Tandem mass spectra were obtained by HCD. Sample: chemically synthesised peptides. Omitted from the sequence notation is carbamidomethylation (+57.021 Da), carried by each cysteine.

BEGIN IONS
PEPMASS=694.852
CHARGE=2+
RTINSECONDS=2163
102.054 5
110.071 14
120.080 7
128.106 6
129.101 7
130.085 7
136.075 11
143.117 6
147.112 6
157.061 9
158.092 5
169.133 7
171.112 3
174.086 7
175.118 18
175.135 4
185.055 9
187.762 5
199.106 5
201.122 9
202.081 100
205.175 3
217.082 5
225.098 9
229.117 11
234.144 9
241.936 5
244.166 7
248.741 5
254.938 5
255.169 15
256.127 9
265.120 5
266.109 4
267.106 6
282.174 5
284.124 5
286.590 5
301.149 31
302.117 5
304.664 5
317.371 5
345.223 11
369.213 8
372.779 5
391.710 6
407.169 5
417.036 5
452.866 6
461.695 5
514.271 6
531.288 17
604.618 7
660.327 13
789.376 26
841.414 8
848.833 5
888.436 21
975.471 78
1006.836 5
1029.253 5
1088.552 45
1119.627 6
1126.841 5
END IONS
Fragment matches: 175.12 (y1 +R) | 345.22 (y3 +GL) | 531.29 (y5 +GE) | 660.33 (y6 +E) | 789.38 (y7 +E) | 888.44 (y8 +V) | 975.47 (y9 +S) | 1088.55 (y10 +L) | 202.08 (b2 +SN) | 301.15 (b3 +V) | 158.09 (y1-17) | 185.06 (b2-17) | 284.12 (b3-17) | 174.09 (a2) | 143.12 (int GL-28) | 171.11 (int GL) | 201.12 (int LS) | 229.12 (int VE) | 102.05 (imm E)
Interpretation: SNVLSVEEGEGLR
Certainty: very strong
Modifications: none
Formula: C57H97N17O23
Monoisotopic mass: 1387.6943 Da
Matched intensity: 59%
Precursor neutral mass: 1387.689 Da
Stretches of unproven order: S1-N2, G9-E10, G11-L12